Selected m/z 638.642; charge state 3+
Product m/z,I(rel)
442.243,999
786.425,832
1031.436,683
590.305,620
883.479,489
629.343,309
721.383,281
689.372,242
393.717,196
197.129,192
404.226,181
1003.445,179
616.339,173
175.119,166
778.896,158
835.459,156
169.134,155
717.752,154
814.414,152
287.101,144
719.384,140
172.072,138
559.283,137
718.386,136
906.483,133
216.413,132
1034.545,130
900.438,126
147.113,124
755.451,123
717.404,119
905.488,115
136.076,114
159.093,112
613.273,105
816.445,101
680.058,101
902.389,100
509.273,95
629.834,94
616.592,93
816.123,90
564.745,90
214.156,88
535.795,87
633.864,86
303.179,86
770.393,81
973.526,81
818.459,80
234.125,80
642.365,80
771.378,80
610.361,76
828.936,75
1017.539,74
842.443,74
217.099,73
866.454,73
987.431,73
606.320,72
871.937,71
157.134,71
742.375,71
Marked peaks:
| m/z | ion |
|---|---|
| 175.12 | y1 |
| 303.18 | y3 |
| 404.23 | y4 |
| 590.31 | y5 |
| 689.37 | y6 |
| 786.43 | y7 |
| 393.72 | y7++ |
| 883.48 | y8 |
| 442.24 | y8++ |
| 721.38 | y13++ |
| 778.90 | y14++ |
| 814.41 | y15++ |
| 900.44 | y17++ |
| 172.07 | b3 |
| 287.10 | b4 |
| 902.39 | b10 |
| 1031.44 | b11 |
| 564.75 | b12++ |
| 613.27 | b13++ |
| 866.45 | y8-NH3 |
| 1003.45 | a11 |
| 169.13 | internal PV-CO |
| 197.13 | internal PV |
| 159.09 | W immonium |
Ranking:
1) GGGDADTRATEPPVWTGAR (99%)
PTMs: none
Molecular formula: C80H124N26O29
Explained intensity: 61%
Backbone bonds with an ion: 13 of 18
Measured neutral mass: 1912.904 Da
Order not fixed by the main ion series: T7-T10, G17-A18

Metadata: This sample is of Mus musculus origin. Sample conditions: strain: NRAS-mutated mouse melanoma cells; material: cultured melanoma cells; medium: HAM F-12 with 10% fetal bovine serum; extract: anti-ARAF immunoprecipitation, on-bead tryptic digest. The protease here was trypsin. Setup: Q Exactive HF-X, HCD.